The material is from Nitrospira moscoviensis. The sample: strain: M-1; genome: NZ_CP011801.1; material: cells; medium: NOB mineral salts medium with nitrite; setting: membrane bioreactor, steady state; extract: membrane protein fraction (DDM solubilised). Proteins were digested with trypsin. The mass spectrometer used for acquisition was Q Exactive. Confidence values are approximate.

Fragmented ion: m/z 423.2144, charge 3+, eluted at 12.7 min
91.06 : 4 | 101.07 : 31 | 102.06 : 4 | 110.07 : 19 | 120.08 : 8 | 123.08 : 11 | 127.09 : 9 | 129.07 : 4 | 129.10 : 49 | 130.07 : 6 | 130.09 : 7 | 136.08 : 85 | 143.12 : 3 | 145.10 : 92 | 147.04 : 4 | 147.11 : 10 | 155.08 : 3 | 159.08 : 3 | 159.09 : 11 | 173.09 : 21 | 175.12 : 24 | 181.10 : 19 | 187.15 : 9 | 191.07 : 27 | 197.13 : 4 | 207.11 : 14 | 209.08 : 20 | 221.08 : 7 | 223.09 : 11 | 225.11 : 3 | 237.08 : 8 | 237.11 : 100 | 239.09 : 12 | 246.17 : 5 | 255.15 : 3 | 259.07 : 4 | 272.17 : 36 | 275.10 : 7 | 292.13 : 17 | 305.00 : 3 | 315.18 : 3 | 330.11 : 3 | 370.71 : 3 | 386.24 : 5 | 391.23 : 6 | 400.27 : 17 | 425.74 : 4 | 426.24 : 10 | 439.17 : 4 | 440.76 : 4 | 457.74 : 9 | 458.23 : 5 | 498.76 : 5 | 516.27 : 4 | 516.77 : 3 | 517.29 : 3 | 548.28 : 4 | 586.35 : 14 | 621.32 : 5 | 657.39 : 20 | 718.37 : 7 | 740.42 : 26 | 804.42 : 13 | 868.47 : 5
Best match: TAYQM[+15.9949]AWKPR
Conf.: 0.99
Modifications: oxidation on M5
Elemental formula: C57H86N16O15S
Intensity explained: 46%
Organism: Nitrospira moscoviensis
Specificity: one end was not made by the enzyme
Order taken from the database: T1-A2, Y3-Q4
Annotation:
145.10	a2
136.08	imm. Y
272.17	y2
101.07	imm. Q
740.42	y6-CH4SO
175.12	y1
173.09	b2
657.39	y5
400.27	y3
586.35	y4
804.42	y6
159.09	imm. W
458.23	y7-NH3++
548.28	y8++
439.17	internal YQM[+15.9949]
516.27	y8-CH4SO++
255.15	y2-NH3
155.08	b2-H2O